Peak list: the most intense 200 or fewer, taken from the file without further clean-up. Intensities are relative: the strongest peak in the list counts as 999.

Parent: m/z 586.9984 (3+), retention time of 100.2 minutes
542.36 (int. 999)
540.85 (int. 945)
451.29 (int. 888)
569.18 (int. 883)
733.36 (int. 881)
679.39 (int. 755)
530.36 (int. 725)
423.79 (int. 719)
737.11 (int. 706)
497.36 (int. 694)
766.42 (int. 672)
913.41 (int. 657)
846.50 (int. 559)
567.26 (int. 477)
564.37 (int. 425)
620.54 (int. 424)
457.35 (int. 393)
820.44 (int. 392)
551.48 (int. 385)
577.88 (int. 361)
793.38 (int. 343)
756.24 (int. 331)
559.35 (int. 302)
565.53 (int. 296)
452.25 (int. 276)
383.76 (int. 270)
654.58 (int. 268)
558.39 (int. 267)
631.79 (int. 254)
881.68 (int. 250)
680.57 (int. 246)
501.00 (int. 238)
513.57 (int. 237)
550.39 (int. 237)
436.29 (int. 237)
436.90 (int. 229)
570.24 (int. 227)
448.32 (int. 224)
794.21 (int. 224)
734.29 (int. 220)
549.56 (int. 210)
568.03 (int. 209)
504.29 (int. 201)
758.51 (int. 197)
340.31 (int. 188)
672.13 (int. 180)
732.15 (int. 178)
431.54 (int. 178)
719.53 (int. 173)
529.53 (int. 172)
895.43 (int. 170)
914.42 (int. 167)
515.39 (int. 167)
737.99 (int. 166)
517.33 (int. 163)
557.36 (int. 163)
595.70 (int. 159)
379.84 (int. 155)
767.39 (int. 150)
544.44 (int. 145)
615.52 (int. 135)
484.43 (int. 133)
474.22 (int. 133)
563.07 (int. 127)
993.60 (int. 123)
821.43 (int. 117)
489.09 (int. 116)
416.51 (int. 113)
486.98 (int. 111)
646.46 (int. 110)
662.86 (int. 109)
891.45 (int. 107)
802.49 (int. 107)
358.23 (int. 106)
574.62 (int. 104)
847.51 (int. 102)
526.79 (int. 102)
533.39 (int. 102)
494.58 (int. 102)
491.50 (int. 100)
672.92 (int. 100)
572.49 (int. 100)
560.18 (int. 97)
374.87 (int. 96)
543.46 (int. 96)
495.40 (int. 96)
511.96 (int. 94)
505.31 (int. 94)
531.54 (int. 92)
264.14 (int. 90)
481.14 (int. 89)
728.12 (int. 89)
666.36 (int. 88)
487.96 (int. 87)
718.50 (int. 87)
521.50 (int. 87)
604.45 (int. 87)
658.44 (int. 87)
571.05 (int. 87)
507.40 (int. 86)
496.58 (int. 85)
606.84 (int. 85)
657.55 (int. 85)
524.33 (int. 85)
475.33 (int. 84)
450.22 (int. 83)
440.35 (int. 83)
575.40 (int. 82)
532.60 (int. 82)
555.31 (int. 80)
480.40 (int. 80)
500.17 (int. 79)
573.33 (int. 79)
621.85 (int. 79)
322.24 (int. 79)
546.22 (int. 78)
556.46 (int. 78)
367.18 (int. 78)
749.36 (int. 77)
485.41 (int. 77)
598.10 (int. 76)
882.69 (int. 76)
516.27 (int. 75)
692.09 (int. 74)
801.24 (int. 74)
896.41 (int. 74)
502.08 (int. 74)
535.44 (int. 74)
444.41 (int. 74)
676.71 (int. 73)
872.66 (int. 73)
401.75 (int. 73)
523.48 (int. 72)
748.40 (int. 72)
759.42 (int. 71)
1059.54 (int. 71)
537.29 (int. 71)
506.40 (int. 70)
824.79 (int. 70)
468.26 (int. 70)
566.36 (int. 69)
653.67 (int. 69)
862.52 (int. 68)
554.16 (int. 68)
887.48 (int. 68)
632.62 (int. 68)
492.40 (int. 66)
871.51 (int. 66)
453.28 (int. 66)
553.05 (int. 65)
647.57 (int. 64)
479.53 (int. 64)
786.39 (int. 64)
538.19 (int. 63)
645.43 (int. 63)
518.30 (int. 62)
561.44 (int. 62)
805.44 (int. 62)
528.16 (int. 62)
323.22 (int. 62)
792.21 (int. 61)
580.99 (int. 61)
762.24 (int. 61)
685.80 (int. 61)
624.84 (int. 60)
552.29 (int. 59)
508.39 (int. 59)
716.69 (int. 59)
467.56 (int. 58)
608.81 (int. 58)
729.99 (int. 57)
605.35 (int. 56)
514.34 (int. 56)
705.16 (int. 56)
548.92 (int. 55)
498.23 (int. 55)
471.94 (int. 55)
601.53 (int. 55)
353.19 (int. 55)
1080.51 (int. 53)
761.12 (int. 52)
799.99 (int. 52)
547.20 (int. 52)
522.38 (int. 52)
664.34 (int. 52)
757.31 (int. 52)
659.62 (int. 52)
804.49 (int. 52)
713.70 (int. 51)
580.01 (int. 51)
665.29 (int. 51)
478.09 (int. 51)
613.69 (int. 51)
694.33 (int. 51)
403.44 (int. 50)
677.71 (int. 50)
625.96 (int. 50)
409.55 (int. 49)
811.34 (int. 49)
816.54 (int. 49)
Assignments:
mz,ion
322.24,y2+ +FR
679.39,y5+ +PM[+15.9949]L
766.42,y6+ +S
383.76,y6++
913.41,y7+ +F
457.35,y7++
517.33,b2+ +[+304.2071]-VL
604.45,b3+ +S
733.36,b4+ +E
846.50,b5+ +I
993.60,b6+ +F
497.36,b6++
1080.51,b7+ +S
540.85,b7++
662.86,b9++ +PM[+15.9949]
719.53,b10++ +L
793.38,b11++ +F
564.37,y4-H2O+
518.30,b2+ iso1
680.57,y5+ iso1
734.29,b4+ iso1
767.39,y6+ iso1
847.51,b5+ iso1
914.42,y7+ iso1
Leading candidate: [+304.2071]-VLSEIFSPM[+15.9949]LFR
Match confidence: 0.98
Close rivals: n/a
Mods: a TMTpro tag on the N-terminus and oxidation on M9
Elemental formula: C76[13C]7H132N16[15N]2O21S
Explained intensity: 26%
Cleavages seen: 9 of 11
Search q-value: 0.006
Taxon: Homo sapiens
Residues the ladder does not order: V1-L2, P8-M9

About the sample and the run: Organism(s): Homo sapiens. The sample: material: retina (macular punch inferior to fovea); mixed in multiplex: post-mortem interval 12 h and 18 h, 7 donors; fraction: high pH fraction 35% acetonitrile. The protease here was trypsin. The spectra come from Orbitrap Eclipse, and fragmentation was by CID. The fragment scans are low resolution (about ±0.5 m/z).